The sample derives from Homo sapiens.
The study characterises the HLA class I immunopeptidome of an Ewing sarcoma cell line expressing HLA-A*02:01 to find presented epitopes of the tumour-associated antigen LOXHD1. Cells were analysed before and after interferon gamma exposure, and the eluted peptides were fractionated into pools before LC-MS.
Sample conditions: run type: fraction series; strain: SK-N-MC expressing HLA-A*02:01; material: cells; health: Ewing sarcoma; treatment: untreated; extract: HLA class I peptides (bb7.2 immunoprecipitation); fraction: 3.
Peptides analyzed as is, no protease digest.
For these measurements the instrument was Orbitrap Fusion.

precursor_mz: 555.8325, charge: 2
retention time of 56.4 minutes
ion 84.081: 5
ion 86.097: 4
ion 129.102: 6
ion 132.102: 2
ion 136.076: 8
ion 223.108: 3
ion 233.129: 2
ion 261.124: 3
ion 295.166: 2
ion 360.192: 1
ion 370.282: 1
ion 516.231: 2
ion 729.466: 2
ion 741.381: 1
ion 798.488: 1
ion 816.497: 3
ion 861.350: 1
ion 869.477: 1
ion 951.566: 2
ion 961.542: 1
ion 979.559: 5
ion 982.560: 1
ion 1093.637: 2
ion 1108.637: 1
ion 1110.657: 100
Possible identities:
1) KLKPYVSYL (99%)
Molecular formula: C55H87N11O13
Calculated mass: 1109.6485 Da
Mass error: +1.8 ppm
Explained intensity: 88%
Source protein: Large ribosomal subunit protein mL41 (MRPL41, Q8IXM3)
Residues: 69-77
Protein's organism: Homo sapiens
Measured neutral mass: 1109.650 Da
Identified fragments:
84.08 imm(K-NH3)
86.10 imm(L/I)
132.10 y1
136.08 imm(Y)
295.17 y2
360.19 internal PYV
370.28 b3
729.47 b6
741.38 y6
798.49 b7-H2O
816.50 b7
869.48 y7
951.57 a8
961.54 b8-H2O
979.56 b8
982.56 y8
1110.66 parent